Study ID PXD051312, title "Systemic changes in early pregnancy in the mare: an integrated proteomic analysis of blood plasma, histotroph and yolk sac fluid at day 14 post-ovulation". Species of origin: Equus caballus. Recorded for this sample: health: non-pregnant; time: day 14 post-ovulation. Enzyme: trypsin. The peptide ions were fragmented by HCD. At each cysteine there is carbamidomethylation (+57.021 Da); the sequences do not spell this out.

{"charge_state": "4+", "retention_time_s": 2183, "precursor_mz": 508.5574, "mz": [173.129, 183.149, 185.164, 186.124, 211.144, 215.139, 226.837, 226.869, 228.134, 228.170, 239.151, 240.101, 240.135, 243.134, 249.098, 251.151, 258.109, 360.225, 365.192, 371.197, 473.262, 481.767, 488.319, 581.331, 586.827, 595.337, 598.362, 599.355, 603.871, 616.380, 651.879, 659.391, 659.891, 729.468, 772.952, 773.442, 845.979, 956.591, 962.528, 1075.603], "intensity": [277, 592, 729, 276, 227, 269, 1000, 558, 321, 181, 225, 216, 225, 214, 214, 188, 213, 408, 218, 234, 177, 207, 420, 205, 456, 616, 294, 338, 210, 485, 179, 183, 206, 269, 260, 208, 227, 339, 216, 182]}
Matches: {"KVIEQVQHINLLQKNVK": "99%"}
Molecular formula: C91H159N27O25
Explained intensity: 60%
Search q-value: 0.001
Taxon: Equus caballus
Neutral mass: 2030.200 Da
Residues the ladder does not order: K1-V2, E4-Q5, V6-Q7, N15-K17
Fragment matches: y3 = 360.23, y4 = 488.32, y5 = 616.38, y6 = 729.47, y8 = 956.59, y10++ = 603.87, y14++ = 845.98, b2 = 228.17, b5 = 598.36, b8 = 962.53, b8++ = 481.77, b10++ = 595.34, b11++ = 651.88, y5-NH3 = 599.36, y11-NH3++ = 659.39, y13-NH3++ = 772.95, b2-NH3 = 211.14, b5-NH3 = 581.33, b8-NH3++ = 473.26, b10-NH3++ = 586.83, int(IE-CO) = 215.14, int(QV) = 228.13, int(IE) = 243.13, int(HI) = 251.15, int(EQ) = 258.11, int(VQH) = 365.19, y11-NH3++ M+1 = 659.89